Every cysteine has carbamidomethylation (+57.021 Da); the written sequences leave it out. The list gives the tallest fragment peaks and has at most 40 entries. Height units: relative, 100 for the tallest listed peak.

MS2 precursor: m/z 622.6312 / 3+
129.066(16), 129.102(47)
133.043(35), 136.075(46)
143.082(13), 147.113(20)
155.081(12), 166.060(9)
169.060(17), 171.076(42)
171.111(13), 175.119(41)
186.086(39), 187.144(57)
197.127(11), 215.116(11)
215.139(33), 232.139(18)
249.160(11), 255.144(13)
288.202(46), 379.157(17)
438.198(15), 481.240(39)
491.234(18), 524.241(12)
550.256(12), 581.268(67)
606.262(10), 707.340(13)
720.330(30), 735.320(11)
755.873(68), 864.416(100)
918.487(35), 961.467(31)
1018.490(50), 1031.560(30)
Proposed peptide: GQP[Oxidation]GPP[Oxidation]GPQGPP[Oxidation]GIGYEGR
Assignment confidence: medium, 65%
Other contenders: another sequence or form [very low, 35%]
Assigned peaks:
129.066(16) [?], 129.102(47) [?]
133.043(35) [?], 136.075(46) [imm. Y]
143.082(13) [internal P[Oxidation]G-CO], 147.113(20) [?]
155.081(12) [internal GP], 166.060(9) [?]
169.060(17) [b2-NH3+], 171.076(42) [internal P[Oxidation]G]
171.111(13) [internal GI], 175.119(41) [y1+]
186.086(39) [b2+], 187.144(57) [?]
197.127(11) [?], 215.116(11) [y2-NH3+]
215.139(33) [?], 232.139(18) [y2+]
249.160(11) [?], 255.144(13) [?]
288.202(46) [?], 379.157(17) [?]
438.198(15) [internal P[Oxidation]GPP[Oxidation]G], 481.240(39) [y9++]
491.234(18) [?], 524.241(12) [y4+]
550.256(12) [?], 581.268(67) [y5+]
606.262(10) [?], 707.340(13) [y14++]
720.330(30) [b8+], 735.320(11) [?]
755.873(68) [y15++], 864.416(100) [y8+]
918.487(35) [?], 961.467(31) [y9+]
1018.490(50) [y10+], 1031.560(30) [?]

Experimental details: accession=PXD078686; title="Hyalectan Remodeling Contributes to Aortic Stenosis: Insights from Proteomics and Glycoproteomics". The sample was sourced from Homo sapiens. The sample: material: aortic valve leaflet; extract: 4 M guanidine hydrochloride extract (core matrisome), deglycosylated. Enzyme used for proteolysis: trypsin. Acquired on Q Exactive HF with HCD.